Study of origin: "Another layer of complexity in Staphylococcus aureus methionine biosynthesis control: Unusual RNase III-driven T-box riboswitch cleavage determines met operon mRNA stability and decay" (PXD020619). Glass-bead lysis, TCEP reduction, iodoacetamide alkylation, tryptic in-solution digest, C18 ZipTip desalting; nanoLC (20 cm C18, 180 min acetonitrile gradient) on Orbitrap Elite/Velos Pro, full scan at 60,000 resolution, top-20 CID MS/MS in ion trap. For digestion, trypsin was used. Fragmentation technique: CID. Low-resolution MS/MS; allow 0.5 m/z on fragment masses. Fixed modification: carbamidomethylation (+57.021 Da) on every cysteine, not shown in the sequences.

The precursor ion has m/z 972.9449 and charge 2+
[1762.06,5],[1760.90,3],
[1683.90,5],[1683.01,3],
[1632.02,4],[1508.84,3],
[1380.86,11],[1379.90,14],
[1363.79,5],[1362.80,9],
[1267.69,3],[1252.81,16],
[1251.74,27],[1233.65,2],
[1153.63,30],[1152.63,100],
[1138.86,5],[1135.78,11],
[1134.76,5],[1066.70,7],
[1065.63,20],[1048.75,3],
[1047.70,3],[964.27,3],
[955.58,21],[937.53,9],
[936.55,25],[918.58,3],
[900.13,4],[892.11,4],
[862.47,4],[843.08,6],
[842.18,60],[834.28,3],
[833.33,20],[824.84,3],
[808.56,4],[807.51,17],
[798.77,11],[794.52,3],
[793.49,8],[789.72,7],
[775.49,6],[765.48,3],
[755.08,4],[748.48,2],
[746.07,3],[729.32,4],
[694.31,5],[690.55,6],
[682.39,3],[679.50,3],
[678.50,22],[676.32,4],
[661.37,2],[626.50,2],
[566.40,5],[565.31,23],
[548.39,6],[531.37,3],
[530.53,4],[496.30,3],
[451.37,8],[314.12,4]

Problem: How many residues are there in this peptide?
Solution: A total of 16 residues.

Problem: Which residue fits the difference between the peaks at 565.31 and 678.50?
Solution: A gap of 113.19 fits leucine or isoleucine (L/I), residue mass 113.08.

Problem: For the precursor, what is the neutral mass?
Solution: 1943.875 Da = 2 × (m/z − 1.00728).

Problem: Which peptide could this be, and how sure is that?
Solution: YVSSEQVSEEEINHER[+10.0083]
Est. probability: 99%
Other possibilities: none

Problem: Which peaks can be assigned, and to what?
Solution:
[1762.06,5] ?,[1760.90,3] b_15+,
[1683.90,5] ?,[1683.01,3] y_14+,
[1632.02,4] ?,[1508.84,3] y_12+,
[1380.86,11] y_11+ 13C,[1379.90,14] y_11+,
[1363.79,5] ?,[1362.80,9] b_12-H2O+ or y_11-NH3+,
[1267.69,3] b_11+,[1252.81,16] y_10+ 13C,
[1251.74,27] y_10+,[1233.65,2] y_10-H2O+,
[1153.63,30] y_9+ 13C,[1152.63,100] y_9+,
[1138.86,5] ?,[1135.78,11] ?,
[1134.76,5] y_9-H2O+,[1066.70,7] y_8+ 13C,
[1065.63,20] y_8+,[1048.75,3] ?,
[1047.70,3] y_8-H2O+,[964.27,3] prec-H2O++,
[955.58,21] ?,[937.53,9] y_7+ 13C,
[936.55,25] y_7+,[918.58,3] y_7-H2O+,
[900.13,4] ?,[892.11,4] ?,
[862.47,4] b_8-H2O+,[843.08,6] ?,
[842.18,60] y_14++,[834.28,3] ?,
[833.33,20] ?,[824.84,3] ?,
[808.56,4] y_6+ 13C,[807.51,17] y_6+,
[798.77,11] y_13++,[794.52,3] b_7+ 13C,
[793.49,8] b_7+,[789.72,7] ?,
[775.49,6] b_7-H2O+,[765.48,3] a_7+,
[755.08,4] y_12++,[748.48,2] ?,
[746.07,3] ?,[729.32,4] ?,
[694.31,5] b_6+,[690.55,6] y_11++,
[682.39,3] ?,[679.50,3] y_5+ 13C,
[678.50,22] y_5+,[676.32,4] b_6-H2O+,
[661.37,2] y_5-NH3+,[626.50,2] y_10++,
[566.40,5] b_5+,[565.31,23] y_4+,
[548.39,6] ?,[531.37,3] ?,
[530.53,4] ?,[496.30,3] ?,
[451.37,8] y_3+,[314.12,4] ?

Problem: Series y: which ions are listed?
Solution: y3, y4, y5, y6, y7, y8, y9, y10, y11, y12, y13 and y14.

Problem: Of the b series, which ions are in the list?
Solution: b5, b6, b7, b11 and b15.